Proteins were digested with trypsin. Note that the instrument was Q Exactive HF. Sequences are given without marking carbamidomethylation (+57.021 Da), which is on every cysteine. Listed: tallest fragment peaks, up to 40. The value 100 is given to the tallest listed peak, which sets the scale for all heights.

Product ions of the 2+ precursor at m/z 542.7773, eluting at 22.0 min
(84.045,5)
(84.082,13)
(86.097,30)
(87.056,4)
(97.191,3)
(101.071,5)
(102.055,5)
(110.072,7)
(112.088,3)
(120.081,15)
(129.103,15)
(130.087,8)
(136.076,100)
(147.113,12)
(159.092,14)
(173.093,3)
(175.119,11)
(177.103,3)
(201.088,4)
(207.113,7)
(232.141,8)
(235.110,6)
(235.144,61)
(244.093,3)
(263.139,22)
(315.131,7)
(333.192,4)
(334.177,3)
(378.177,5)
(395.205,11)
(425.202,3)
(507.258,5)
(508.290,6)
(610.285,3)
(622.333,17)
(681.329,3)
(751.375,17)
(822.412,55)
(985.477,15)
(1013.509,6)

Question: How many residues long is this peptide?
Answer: Residues: 9.

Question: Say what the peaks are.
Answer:
mz,ion
175.12,y1+ +R
232.14,y2+ +G
395.21,y3+ +Y
508.29,y4+ +I
622.33,y5+ +N
751.38,y6+ +E
822.41,y7+ +A
985.48,y8+ +Y
263.14,b2+ +VY
334.18,b3+ +A
378.18,y3-NH3+
235.14,a2+
173.09,internal-AE-CO
201.09,internal-AE
207.11,internal-YA-CO
235.11,internal-YA
244.09,internal-EN
315.13,internal-AEN
84.05,E-H2O immonium
86.10,L/I immonium
87.06,N immonium
102.06,E immonium
112.09,R-NH3 immonium
136.08,Y immonium

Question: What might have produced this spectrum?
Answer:
- VYAENIYGR [99%]

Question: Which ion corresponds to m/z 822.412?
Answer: The ion y7+ gives the peak at m/z 822.412; it corresponds to the last 7 residues (AENIYGR), charge 1+.

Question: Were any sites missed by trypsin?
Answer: None.

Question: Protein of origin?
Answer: non-specific serine/threonine protein kinase (HERILL_LOCUS16416, A0A7R8Z362, Hermetia illucens), residues 7901 to 7909.